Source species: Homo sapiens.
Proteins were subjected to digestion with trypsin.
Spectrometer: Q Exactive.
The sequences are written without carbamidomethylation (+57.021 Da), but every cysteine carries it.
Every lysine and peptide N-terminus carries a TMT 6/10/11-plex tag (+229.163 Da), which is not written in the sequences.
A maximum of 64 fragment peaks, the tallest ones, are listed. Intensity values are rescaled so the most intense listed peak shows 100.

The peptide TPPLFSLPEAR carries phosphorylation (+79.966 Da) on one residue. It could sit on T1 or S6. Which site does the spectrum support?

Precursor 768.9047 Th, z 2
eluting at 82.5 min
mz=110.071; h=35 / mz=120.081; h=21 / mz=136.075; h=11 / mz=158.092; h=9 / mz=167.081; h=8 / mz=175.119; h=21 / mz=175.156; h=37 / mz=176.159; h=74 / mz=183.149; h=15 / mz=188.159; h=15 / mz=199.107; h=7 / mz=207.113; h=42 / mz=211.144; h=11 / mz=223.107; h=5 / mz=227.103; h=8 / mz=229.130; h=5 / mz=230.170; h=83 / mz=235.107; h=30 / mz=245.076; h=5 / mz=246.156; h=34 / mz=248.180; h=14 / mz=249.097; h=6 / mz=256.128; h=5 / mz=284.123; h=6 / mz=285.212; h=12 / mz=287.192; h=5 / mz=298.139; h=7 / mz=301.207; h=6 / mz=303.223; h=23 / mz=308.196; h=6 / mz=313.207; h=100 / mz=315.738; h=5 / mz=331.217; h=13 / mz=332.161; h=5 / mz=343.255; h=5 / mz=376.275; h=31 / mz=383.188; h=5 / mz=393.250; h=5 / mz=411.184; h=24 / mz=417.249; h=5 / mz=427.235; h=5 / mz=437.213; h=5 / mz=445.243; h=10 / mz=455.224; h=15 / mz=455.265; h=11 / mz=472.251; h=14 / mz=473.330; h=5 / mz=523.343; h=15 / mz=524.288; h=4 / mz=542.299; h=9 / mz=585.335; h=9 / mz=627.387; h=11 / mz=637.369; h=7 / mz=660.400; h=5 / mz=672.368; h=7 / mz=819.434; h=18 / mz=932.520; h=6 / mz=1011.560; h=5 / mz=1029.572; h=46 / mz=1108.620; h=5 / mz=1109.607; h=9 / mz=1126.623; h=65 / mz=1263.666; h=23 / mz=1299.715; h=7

So it is T1: T(ph)PPLFSLPEAR. b1 at 411.184, y9 at 1029.572 and y10 at 1126.623 will fit T1 but will not fit S6.

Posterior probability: 99%
Fragment ions: 175.12 -> y1, 246.16 -> y2, 472.25 -> y4, 585.34 -> y5, 672.37 -> y6, 819.43 -> y7, 932.52 -> y8, 1029.57 -> y9, 1126.62 -> y10, 411.18 -> b1, 158.09 -> y1-NH3, 229.13 -> y2-NH3, 455.22 -> y4-NH3, 1011.56 -> y9-H2O, 1108.62 -> y10-H2O, 1109.61 -> y10-NH3, 383.19 -> a1, 298.14 -> internal-PEA, 308.20 -> internal-PPL, 445.24 -> internal-PLFS, 455.27 -> internal-PPLF, 542.30 -> internal-PPLFS, 120.08 -> imm(F), 230.17 -> whole tag